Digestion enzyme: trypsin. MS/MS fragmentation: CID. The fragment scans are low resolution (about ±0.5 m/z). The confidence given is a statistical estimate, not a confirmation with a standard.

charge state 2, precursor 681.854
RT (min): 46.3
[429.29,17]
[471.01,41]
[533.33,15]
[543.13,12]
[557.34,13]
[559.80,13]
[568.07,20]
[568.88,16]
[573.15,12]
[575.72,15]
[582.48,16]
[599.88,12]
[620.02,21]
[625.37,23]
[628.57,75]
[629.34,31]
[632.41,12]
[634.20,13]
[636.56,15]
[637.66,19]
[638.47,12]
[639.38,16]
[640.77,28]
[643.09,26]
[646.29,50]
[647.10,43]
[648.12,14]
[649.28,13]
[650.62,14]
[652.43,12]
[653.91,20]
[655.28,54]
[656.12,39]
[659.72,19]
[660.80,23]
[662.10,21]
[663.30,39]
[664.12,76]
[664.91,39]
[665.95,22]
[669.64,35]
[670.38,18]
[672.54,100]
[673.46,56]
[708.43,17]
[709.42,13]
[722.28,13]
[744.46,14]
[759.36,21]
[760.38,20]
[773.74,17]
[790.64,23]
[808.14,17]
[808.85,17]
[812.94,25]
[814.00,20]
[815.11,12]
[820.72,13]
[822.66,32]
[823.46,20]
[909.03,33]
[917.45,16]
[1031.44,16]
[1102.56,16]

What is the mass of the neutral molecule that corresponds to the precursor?
M = (m/z − 1.00728) × 2 = 1361.693 Da.

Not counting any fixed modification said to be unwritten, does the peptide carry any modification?
No, none.

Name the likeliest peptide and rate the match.
LFANSEQDLAVR
Est. probability: 0.99
Lower-ranked matches: none found

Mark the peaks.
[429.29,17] b(4)-NH3
[471.01,41] unknown
[533.33,15] b(5)
[543.13,12] unknown
[557.34,13] unknown
[559.80,13] unknown
[568.07,20] unknown
[568.88,16] unknown
[573.15,12] y(5)
[575.72,15] unknown
[582.48,16] unknown
[599.88,12] unknown
[620.02,21] unknown
[625.37,23] y(11)++
[628.57,75] unknown
[629.34,31] unknown
[632.41,12] unknown
[634.20,13] unknown
[636.56,15] unknown
[637.66,19] unknown
[638.47,12] unknown
[639.38,16] unknown
[640.77,28] unknown
[643.09,26] unknown
[646.29,50] unknown
[647.10,43] unknown
[648.12,14] unknown
[649.28,13] unknown
[650.62,14] unknown
[652.43,12] unknown
[653.91,20] unknown
[655.28,54] unknown
[656.12,39] unknown
[659.72,19] unknown
[660.80,23] unknown
[662.10,21] unknown
[663.30,39] unknown
[664.12,76] unknown
[664.91,39] unknown
[665.95,22] unknown
[669.64,35] unknown
[670.38,18] unknown
[672.54,100] p-H2O++
[673.46,56] unknown
[708.43,17] unknown
[709.42,13] unknown
[722.28,13] unknown
[744.46,14] unknown
[759.36,21] unknown
[760.38,20] unknown
[773.74,17] unknown
[790.64,23] unknown
[808.14,17] unknown
[808.85,17] unknown
[812.94,25] unknown
[814.00,20] unknown
[815.11,12] unknown
[820.72,13] unknown
[822.66,32] unknown
[823.46,20] unknown
[909.03,33] unknown
[917.45,16] y(8)
[1031.44,16] y(9)
[1102.56,16] y(10)

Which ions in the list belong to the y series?
y5, y8, y9, y10 and y11.

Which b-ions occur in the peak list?
b5.

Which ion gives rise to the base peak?
At m/z 672.54 the ion is p-H2O++, which denotes the whole peptide after loss of water.

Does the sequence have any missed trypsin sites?
Zero missed sites.